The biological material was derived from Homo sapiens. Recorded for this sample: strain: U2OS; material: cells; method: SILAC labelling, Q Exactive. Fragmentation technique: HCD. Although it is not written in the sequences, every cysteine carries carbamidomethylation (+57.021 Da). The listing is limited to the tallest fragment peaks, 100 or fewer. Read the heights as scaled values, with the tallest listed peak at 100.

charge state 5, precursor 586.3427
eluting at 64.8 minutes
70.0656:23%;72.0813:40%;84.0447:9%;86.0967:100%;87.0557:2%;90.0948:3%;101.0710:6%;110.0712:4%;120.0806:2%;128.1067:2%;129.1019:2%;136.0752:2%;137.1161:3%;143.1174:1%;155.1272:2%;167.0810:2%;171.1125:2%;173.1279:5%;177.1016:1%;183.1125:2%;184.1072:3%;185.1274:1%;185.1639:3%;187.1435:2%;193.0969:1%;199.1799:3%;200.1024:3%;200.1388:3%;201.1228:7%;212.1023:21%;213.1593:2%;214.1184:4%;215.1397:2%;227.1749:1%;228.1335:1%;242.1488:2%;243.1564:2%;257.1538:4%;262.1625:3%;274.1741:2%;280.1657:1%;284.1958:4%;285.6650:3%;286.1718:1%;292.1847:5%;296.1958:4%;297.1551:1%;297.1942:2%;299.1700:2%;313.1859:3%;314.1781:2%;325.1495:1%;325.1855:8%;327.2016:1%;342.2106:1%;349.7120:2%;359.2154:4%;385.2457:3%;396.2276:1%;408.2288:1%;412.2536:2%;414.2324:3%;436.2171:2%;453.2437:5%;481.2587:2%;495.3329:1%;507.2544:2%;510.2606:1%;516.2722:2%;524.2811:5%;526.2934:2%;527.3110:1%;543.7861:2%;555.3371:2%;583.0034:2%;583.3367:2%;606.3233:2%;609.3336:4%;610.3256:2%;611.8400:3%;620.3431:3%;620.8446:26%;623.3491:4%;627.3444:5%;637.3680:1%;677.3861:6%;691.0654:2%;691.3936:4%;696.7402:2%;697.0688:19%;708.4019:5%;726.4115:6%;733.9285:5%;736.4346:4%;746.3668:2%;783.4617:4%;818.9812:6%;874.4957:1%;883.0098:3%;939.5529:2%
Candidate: VTIAQGGVLPNIQAVLLPKKTESHKAKS - 90%
Modifications: none | Precursor mass error: -6.7 ppm | Explained intensity: 78% | Source protein: Histone H2A type 2-C (H2AC20, Q16777) | Residues: 101-128 | Taxon: Homo sapiens | Measured neutral mass: 2926.677 Da
Fragment ions:
m/z 285.6650: y5++
m/z 620.8446: y11++
m/z 414.2324: y11+++
m/z 677.3861: y12++
m/z 733.9285: y13++
m/z 783.4617: y14++
m/z 818.9812: y15++
m/z 883.0098: y16++
m/z 939.5529: y17++
m/z 697.0688: y19+++
m/z 201.1228: b2
m/z 385.2457: b4
m/z 627.3444: b7
m/z 726.4115: b8
m/z 611.8400: y11-H2O++
m/z 874.4957: y16-NH3++
m/z 183.1125: b2-H2O
m/z 296.1958: b3-H2O
m/z 609.3336: b7-H2O
m/z 708.4019: b8-H2O
m/z 173.1279: a2
m/z 143.1174: internal-AV-CO
m/z 171.1125: internal-AV
m/z 184.1072: internal-PN-CO
m/z 185.1274: internal-IA
m/z 185.1639: internal-VL-CO
m/z 199.1799: internal-LL-CO
m/z 200.1024: internal-AQ
m/z 200.1388: internal-KA
m/z 212.1023: internal-PN
m/z 213.1593: internal-VL
m/z 214.1184: internal-GGV
m/z 227.1749: internal-LL
m/z 228.1335: internal-NI
m/z 242.1488: internal-IQ
m/z 284.1958: internal-AVL
m/z 286.1718: internal-TIA
m/z 299.1700: internal-QAV
m/z 313.1859: internal-IAQ
m/z 325.1855: internal-LPN
m/z 327.2016: internal-GGVL
m/z 412.2536: internal-IQAV
m/z 453.2437: internal-PNIQ
m/z 70.0656: immonium P
m/z 72.0813: immonium V
m/z 84.0447: immonium E-H2O
m/z 86.0967: immonium L/I
m/z 87.0557: immonium N
m/z 101.0710: immonium Q
m/z 110.0712: immonium H